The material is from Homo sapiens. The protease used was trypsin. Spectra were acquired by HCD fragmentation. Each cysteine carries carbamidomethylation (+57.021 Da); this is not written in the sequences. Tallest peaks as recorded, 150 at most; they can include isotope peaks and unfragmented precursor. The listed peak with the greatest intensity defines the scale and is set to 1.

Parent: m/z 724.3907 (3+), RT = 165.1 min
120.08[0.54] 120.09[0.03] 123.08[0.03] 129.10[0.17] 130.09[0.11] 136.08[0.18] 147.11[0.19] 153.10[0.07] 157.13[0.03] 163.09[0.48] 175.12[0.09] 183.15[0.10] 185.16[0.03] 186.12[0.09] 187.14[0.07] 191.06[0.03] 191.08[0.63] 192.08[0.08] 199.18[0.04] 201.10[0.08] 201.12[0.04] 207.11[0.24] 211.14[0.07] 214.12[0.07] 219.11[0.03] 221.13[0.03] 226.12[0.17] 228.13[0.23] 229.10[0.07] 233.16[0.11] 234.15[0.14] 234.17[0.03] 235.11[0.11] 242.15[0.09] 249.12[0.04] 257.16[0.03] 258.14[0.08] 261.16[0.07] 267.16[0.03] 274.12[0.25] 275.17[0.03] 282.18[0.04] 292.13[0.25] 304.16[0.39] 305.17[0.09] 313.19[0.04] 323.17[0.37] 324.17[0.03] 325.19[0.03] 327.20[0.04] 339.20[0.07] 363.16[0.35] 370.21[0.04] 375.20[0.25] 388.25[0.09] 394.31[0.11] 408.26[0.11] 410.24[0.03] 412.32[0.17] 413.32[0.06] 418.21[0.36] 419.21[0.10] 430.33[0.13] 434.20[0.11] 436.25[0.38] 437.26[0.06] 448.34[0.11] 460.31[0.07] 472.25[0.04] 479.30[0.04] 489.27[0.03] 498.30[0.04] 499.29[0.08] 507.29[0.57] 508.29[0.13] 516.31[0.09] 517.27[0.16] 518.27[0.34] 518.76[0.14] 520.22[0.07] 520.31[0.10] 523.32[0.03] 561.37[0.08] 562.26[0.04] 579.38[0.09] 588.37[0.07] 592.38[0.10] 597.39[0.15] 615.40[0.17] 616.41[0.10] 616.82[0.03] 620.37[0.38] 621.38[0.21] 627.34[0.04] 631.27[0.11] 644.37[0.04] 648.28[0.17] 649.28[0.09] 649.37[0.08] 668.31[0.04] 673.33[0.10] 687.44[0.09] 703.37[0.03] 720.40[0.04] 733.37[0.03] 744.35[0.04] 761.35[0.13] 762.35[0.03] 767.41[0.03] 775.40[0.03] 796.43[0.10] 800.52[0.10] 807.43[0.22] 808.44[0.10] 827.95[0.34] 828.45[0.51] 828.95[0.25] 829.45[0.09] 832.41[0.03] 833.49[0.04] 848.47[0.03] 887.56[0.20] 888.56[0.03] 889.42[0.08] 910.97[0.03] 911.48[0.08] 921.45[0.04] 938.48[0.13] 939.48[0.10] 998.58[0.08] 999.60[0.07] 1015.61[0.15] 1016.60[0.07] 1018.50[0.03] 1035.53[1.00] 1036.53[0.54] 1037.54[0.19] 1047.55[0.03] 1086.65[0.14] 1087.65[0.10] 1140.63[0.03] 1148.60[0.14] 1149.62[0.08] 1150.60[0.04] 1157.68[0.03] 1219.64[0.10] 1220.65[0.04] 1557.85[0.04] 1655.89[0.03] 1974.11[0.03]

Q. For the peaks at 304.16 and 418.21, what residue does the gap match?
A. The residue mass of asparagine (N) is 114.04, which matches the gap of 114.05.

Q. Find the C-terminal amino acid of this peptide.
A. K, that is, lysine.

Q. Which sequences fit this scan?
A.
- [Carbamyl]-FINVPPQIALPMYQQLQK	high

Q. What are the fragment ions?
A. immonium F at 120.08 | y1-H2O at 129.10 | y1-NH3 at 130.09 | immonium Y at 136.08 | y1 at 147.11 | a1 at 163.09 | b1 at 191.08 | b1 M+1 at 192.08 | y2-H2O at 257.16 | y2-NH3 at 258.14 | y2 at 275.17 | internal ALP at 282.18 | b2 at 304.16 | b2 M+1 at 305.17 | internal QIA at 313.19 | internal PPQ at 323.17 | internal PPQ M+1 at 324.17 | internal INV at 327.20 | internal PQI at 339.20 | internal QQL at 370.21 | y3 at 388.25 | internal PQIA at 410.24 | b3 at 418.21 | b3 M+1 at 419.21 | internal PPQI at 436.25 | internal PPQI M+1 at 437.26 | y4-H2O at 498.30 | y4-NH3 at 499.29 | internal PPQIA at 507.29 | internal PPQIA M+1 at 508.29 | y4 at 516.31 | b4 at 517.27 | y8 2+ at 518.27 | y8 2+ M+1 at 518.76 | internal PMYQ at 520.22 | internal PQIAL at 523.32 | internal PPQIAL at 620.37 | internal PPQIAL M+1 at 621.38 | y5-NH3 at 627.34 | y5 at 644.37 | internal PMYQQ at 648.28 | internal PMYQQ M+1 at 649.28 | y6 at 807.43 | y6 M+1 at 808.44 | y14 2+ at 827.95 | y14 2+ M+1 at 828.45 | y14 2+ M+2 at 828.95 | y14 2+ M+3 at 829.45 | y7-NH3 at 921.45 | y7 at 938.48 | y7 M+1 at 939.48 | y8-NH3 at 1018.50 | y8 at 1035.53 | y8 M+1 at 1036.53 | y8 M+2 at 1037.54 | y9 at 1148.60 | y9 M+1 at 1149.62 | y10 at 1219.64 | y10 M+1 at 1220.65 | y13 at 1557.85

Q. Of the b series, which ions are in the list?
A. b1, b2, b3 and b4.

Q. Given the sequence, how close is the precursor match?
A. Calculation gives m/z 724.3942, hence an error of -4.9 ppm.